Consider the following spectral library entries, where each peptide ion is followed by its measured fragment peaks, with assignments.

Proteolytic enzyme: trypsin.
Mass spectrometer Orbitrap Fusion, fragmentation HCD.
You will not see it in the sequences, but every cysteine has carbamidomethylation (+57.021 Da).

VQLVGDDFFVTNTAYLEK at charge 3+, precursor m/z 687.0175
120.081 93 immonium F
129.102 12 y1-H2O
130.086 6 y1-NH3
136.076 20 immonium Y
143.118 10
147.113 12 y1
169.133 11
173.128 8 int VT-CO
173.390 16
175.119 11
185.165 8 int LV-CO
194.081 6
197.128 9
201.123 11 int VT
209.132 100
211.108 6 b2-NH3
213.159 8 int LV
216.098 6 int TN
228.134 33 b2
251.068 8
258.145 9 y2-H2O
276.156 6 y2
341.217 20 b3
385.209 6 int LVGD
389.239 8 y3
408.194 7
552.302 14 y4
609.341 8
623.340 10 y5
681.283 6
724.385 14 y6
727.364 10 b7
838.435 18 y7
856.420 5 b8-H2O
874.430 14 b8
922.451 8 y8-NH3
939.480 42 y8
1021.550 7
1038.550 18 y9
1186.614 7
Confidence: very high, 99%

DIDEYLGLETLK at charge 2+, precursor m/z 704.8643
120.081 6
129.102 6 y1-H2O
130.086 3 y1-NH3
136.076 9 immonium Y
141.102 3
147.113 8 y1
156.102 4
173.385 3
183.113 3
201.123 100 a2
201.135 2
217.082 5 int DE-CO
229.118 23 b2
245.077 23 int DE
260.196 7 y2
265.118 3
326.171 3
344.144 20 b3
361.244 11 y3
383.193 4
386.155 3
401.204 3 int GLET
408.140 12 int DEY
445.194 4 a4
455.177 3 b4-H2O
472.276 3 y4-H2O
473.186 11 b4
490.286 9 y4
496.276 6
523.168 4
603.371 4 y5
636.251 4 b5
642.384 3 y6-H2O
660.392 46 y6
773.476 33 y7
936.539 24 y8
1047.573 3 y9-H2O
1065.582 7 y9
1162.591 3 y10-H2O
1180.608 27 y10
Confidence: very high, 99%